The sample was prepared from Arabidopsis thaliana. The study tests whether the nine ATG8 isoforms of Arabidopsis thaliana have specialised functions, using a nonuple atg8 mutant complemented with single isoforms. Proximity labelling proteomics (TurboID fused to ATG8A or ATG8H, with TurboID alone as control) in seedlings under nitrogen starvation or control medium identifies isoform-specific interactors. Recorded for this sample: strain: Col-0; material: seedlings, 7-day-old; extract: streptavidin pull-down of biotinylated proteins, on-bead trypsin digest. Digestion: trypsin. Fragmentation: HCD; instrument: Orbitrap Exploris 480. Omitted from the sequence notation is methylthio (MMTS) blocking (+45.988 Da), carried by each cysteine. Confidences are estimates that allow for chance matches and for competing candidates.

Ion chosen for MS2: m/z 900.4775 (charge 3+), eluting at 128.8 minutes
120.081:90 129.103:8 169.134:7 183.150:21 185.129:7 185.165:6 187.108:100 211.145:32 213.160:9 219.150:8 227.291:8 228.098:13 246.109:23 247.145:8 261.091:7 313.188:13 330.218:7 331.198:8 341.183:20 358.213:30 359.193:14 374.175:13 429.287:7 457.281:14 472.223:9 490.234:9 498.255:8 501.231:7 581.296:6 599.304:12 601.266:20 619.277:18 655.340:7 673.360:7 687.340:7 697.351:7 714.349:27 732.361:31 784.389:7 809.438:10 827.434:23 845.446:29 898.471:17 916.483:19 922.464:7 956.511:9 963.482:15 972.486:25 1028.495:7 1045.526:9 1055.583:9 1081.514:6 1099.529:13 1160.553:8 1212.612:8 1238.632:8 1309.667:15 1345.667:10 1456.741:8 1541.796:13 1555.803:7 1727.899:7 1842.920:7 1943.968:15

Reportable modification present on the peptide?
No modifications to list.

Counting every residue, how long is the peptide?
Residues: 26.

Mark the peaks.
Imm-F = 120.081, int(PL-CO) = 183.150, int(LA) = 185.129, int(VI-CO) = 185.165, y2 = 187.108, int(PL) = 211.145, int(VI) = 213.160, int(FV-CO) = 219.150, b3-H2O = 228.098, b3 = 246.109, int(FV) = 247.145, int(ME) = 261.091, a4 = 331.198, b4-H2O = 341.183, int(PLF) = 358.213, b4 = 359.193, int(IME) = 374.175, int(PLFV) = 457.281, b5-H2O = 472.223, b5 = 490.234, int(PVSVD) = 498.255, int(PVSVDT) = 599.304, b6-H2O = 601.266, b6 = 619.277, b7-H2O = 714.349, b7 = 732.361, b8-H2O = 827.434, b8 = 845.446, b9-H2O = 898.471, b9 = 916.483, b19-H2O++ = 963.482, b19++ = 972.486, b10 = 1045.526, b11 = 1160.553, b13 = 1345.667, b15 = 1541.796, b17 = 1727.899, b18 = 1842.920, b19 = 1943.968

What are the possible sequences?
SGTIMELLAEDGKPVSVDTPLFVIAP (secure, 99%)

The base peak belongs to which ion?
Ion y2 is the peak at m/z 187.108: the last 2 residues (AP), charge 1+.

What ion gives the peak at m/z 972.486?
m/z 972.486, ion b19++, the first 19 residues (SGTIMELLAEDGKPVSVDT), charge 2+.

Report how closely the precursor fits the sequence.
The m/z should be 900.4786 in theory, so the error is -1.2 ppm.